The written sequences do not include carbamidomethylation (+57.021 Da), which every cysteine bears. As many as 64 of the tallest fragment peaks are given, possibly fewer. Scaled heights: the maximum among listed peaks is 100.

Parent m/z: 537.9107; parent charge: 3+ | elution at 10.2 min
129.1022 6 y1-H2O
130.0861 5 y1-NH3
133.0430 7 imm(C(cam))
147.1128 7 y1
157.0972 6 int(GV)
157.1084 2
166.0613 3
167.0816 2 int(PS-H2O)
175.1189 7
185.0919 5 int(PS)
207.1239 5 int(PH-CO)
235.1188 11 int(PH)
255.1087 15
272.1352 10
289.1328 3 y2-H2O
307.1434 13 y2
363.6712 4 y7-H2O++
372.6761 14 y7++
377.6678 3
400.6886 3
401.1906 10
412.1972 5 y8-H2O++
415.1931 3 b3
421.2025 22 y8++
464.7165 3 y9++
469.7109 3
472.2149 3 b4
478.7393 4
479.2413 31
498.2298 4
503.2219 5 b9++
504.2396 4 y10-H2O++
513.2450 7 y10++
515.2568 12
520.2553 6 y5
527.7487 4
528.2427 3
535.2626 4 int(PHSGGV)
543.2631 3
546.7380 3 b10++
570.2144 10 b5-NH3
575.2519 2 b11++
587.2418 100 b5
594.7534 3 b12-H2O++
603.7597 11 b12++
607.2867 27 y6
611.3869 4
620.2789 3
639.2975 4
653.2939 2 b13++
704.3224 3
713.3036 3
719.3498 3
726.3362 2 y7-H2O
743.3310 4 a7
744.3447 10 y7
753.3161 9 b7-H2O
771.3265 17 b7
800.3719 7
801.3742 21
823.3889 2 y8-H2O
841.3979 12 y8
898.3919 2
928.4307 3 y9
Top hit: REEGDPSPHSGGVCK [very high, 99%]
Molecular formula: C64H102N22O25S
Theoretical neutral mass: 1610.7107 Da
Precursor mass error: -0.3 ppm
Protein's organism: Homo sapiens
Residues the ladder does not order: R1-E3

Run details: The sample comes from Homo sapiens. Sample conditions: clinical group: histologically normal; time: adult; material: CD4+ T cells; extract: basic reversed-phase peptide fractionation; method: basic reversed-phase fractionation, LTQ Orbitrap Elite; fraction: 02. Protease for the digest: trypsin. Which fragmentation method? HCD.